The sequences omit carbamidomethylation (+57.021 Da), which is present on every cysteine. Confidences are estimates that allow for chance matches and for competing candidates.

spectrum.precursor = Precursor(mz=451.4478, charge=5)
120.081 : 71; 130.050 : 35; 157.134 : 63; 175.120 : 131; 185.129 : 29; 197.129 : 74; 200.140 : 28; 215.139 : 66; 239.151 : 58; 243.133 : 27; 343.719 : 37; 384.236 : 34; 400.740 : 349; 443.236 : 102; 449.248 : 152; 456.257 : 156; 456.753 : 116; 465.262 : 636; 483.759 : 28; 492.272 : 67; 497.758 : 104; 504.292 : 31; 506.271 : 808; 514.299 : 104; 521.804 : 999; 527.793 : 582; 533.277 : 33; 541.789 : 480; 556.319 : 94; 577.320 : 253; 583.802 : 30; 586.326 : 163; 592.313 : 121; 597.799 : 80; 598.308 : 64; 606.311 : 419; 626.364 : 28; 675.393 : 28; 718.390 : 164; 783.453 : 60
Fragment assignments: 175.120 is y1, 343.719 is y5^2+, 400.740 is y6^2+, 465.262 is y7^2+, 521.804 is y8^2+, 586.326 is y9^2+, 384.236 is b3, 626.364 is b5, 449.248 is b7^2+, 506.271 is b8^2+, 541.789 is b9^2+, 606.311 is b10^2+, 443.236 is y3-NH3, 556.319 is y4-NH3, 783.453 is y6-NH3, 456.257 is y7-H2O^2+, 456.753 is y7-NH3^2+, 577.320 is y9-H2O^2+, 239.151 is b2-NH3, 120.081 is b2-NH3^2+, 497.758 is b8-NH3^2+, 533.277 is b9-NH3^2+, 597.799 is b10-NH3^2+, 215.139 is int LE-CO, 243.133 is int LE
Suggested sequence: VRQLERDNAELENLIRER
ID confidence: very high, 99%
Calculated monoisotopic mass: 2252.1985 Da
Precursor neutral mass: 2252.203 Da
Residues the ladder does not order: V1-Q3, L4-E5, R6-D7, L14-E17

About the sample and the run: The sample was taken from Homo sapiens. Proteins were subjected to digestion with trypsin. Peptides were fragmented with HCD.